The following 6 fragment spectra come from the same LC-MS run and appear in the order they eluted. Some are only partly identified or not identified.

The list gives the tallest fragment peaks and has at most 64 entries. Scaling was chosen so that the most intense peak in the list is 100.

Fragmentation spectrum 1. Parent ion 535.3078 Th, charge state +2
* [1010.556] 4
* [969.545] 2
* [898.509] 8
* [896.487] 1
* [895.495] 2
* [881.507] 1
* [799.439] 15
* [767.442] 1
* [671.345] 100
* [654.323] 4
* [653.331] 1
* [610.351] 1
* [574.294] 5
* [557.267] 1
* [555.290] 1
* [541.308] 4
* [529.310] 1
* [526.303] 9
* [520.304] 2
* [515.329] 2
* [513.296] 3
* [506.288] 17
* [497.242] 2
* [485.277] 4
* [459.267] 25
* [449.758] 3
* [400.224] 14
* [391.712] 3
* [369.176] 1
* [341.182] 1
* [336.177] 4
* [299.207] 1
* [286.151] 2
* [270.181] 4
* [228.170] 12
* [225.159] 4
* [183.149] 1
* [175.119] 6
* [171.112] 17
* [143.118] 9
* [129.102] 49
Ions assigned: nothing assigned
Ranking: no peptide assigned

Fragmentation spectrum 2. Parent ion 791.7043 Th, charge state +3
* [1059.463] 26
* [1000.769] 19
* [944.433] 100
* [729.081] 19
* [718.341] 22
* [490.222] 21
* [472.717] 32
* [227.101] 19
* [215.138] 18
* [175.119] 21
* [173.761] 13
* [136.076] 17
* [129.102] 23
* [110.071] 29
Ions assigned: 175.12: y(1), 490.22: y(4), 718.34: y(6), 944.43: y(8), 472.72: y(8)(2+), 1059.46: y(9), 215.14: a(2), 110.07: immonium H, 136.08: immonium Y
Ranking:
1. ELTHLKEYWNDPELDEGER (confidence 0.90)
Formula: C104H153N27O37
Residues the ladder does not order: E1-N10, P12-E13, L14-D15, E16-E18

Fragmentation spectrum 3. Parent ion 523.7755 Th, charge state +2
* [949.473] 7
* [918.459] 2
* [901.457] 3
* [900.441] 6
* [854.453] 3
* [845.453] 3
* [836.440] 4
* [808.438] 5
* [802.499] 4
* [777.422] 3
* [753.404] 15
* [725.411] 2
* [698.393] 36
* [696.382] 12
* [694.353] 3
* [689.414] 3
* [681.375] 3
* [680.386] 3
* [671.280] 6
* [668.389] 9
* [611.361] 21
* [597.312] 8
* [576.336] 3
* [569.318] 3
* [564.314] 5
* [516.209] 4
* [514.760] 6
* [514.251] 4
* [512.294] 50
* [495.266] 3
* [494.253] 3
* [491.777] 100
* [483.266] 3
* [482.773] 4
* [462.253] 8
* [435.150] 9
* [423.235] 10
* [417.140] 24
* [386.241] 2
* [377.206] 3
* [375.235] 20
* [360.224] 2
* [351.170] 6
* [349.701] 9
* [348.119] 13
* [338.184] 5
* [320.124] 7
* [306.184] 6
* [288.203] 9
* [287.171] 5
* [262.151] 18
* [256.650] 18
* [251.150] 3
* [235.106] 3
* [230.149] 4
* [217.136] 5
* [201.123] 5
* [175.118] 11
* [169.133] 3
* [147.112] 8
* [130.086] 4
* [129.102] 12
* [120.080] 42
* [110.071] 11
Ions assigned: nothing assigned
Ranking: no reliable match

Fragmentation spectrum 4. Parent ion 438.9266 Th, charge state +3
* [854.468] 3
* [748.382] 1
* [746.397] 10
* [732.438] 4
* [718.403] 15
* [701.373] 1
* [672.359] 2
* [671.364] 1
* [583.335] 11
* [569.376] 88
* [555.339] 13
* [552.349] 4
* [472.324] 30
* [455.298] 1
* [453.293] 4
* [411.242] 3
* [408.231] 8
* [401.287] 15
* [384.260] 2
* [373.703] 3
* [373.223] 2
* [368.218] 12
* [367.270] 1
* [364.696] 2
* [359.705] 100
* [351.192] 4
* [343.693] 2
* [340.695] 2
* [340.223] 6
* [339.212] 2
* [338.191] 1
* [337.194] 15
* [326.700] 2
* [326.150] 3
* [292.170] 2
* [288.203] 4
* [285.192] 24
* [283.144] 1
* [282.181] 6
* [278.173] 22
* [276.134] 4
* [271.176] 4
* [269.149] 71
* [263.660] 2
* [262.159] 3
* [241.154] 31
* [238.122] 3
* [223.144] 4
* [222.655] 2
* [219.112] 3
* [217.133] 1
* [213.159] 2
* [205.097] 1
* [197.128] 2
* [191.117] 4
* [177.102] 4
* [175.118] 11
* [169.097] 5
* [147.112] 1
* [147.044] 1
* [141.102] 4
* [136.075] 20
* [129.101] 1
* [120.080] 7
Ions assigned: nothing assigned
Ranking: none found

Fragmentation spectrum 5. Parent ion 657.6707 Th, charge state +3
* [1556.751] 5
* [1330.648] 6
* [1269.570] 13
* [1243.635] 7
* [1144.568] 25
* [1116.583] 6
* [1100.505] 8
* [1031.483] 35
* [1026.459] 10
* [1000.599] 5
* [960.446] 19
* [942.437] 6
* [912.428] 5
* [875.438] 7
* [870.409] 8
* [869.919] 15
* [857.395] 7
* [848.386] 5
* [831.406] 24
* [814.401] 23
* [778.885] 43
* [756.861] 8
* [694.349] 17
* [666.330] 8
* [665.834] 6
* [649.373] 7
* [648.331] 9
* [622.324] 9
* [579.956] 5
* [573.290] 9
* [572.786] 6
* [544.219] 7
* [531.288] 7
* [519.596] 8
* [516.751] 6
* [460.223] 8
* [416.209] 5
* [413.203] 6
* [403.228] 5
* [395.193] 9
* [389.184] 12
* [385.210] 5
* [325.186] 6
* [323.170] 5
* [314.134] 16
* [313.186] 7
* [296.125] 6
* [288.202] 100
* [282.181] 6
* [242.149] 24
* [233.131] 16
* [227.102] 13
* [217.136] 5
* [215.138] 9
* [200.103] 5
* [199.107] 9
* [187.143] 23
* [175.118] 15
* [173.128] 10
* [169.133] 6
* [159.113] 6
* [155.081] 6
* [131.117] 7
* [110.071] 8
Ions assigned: nothing assigned
Ranking: not identified

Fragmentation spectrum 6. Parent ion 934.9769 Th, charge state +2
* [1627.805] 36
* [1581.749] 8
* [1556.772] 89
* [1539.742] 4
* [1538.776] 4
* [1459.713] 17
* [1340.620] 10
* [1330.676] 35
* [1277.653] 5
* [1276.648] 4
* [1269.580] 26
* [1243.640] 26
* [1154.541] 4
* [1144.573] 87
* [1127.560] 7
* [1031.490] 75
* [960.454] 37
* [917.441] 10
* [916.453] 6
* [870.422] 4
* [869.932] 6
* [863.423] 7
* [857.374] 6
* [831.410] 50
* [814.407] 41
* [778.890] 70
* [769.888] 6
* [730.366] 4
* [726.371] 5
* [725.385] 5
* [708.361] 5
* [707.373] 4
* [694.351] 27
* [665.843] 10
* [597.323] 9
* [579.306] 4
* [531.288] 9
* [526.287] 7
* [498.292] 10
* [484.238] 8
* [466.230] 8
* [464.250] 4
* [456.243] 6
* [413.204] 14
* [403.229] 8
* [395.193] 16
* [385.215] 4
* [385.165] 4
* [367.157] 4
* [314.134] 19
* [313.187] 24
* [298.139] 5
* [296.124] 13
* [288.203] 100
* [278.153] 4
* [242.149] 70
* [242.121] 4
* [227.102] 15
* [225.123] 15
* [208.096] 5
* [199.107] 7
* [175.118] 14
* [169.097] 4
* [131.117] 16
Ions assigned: nothing assigned
Ranking: no reliable match

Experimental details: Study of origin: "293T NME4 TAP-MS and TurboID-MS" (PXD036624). The biological source of the sample is Homo sapiens. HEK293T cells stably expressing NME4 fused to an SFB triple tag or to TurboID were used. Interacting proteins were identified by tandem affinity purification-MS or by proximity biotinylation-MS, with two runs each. Enzymatic digestion was performed using trypsin. Fragmentation by HCD; spectra measured on Q Exactive HF.